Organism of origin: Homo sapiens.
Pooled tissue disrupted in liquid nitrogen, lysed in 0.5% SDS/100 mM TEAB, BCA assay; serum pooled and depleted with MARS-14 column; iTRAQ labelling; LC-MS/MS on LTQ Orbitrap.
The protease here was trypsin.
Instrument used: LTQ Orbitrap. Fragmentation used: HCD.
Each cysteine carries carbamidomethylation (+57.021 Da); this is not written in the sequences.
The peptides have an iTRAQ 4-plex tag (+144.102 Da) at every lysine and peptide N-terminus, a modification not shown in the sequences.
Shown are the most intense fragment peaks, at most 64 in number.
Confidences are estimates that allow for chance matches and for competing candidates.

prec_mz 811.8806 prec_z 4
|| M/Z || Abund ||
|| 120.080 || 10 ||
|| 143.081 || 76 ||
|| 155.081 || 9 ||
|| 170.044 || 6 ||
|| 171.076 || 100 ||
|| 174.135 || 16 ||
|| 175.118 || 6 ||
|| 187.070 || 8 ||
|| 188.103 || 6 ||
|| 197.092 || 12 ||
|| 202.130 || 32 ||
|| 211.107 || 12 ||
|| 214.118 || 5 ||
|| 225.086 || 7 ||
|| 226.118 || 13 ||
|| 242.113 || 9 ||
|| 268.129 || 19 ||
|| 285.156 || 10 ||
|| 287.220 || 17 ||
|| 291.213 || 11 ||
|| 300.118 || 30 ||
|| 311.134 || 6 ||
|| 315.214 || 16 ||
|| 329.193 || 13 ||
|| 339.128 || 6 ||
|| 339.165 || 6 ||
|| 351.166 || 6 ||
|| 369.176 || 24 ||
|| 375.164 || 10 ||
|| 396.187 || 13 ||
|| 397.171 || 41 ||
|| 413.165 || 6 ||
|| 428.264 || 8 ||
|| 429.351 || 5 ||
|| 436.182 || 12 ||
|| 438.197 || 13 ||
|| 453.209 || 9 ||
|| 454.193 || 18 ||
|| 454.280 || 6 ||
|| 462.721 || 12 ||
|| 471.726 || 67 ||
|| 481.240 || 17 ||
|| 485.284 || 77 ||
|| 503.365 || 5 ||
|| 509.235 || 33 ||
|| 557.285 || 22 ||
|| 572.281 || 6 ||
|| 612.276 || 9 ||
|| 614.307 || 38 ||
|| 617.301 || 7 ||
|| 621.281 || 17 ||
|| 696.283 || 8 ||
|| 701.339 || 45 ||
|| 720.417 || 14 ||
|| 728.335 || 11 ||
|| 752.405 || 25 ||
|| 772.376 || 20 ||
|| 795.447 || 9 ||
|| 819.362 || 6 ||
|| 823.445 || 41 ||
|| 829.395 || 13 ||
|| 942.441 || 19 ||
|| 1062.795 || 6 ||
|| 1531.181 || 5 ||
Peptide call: GLP(ox)GPP(ox)GAP(ox)GPQGFQGP(ox)PGEP(ox)GEP(ox)GASGPMGPR
Confidence in the match: 0.35
Other possibilities: GLP(ox)GP(ox)PGAP(ox)GPQGFQGPP(ox)GEP(ox)GEP(ox)GASGPMGPR, probability 0.35
The doubt is over which residue is modified.
Annotation, taking the likeliest candidate: 175.12 [y_1+] | 329.19 [y_3+] | 557.29 [y_5+] | 614.31 [y_6+] | 701.34 [y_7+] | 772.38 [y_8+] | 829.40 [y_9+] | 942.44 [y_10+] | 471.73 [y_10++] | 621.28 [y_13++] | 819.36 [y_17++] | 202.13 [b_1+] | 315.21 [b_2+] | 428.26 [b_3+] | 485.28 [b_4+] | 752.41 [b_7+] | 823.45 [b_8+] | 462.72 [y_10-H2O++] | 612.28 [y_13-H2O++] | 174.14 [a_1+] | 287.22 [a_2+] | 795.45 [a_8+] | 143.08 [P(ox)G-CO internal] | 155.08 [GP internal] | 171.08 [P(ox)G internal] | 187.07 [GE internal] | 211.11 [PP(ox) internal] | 226.12 [PQ internal] | 242.11 [P(ox)GA internal] | 268.13 [P(ox)GP internal] | 300.12 [GEP(ox) internal] | 339.17 [PP(ox)GA internal] | 396.19 [P(ox)GPQ internal] | 397.17 [P(ox)PGE internal] | 413.17 [P(ox)GEP(ox) internal] | 438.20 [P(ox)GPP(ox)G internal] | 453.21 [P(ox)GPQG internal] | 454.19 [PGEP(ox)G internal] | 509.24 [P(ox)GPP(ox)GA internal] | 120.08 [immonium F]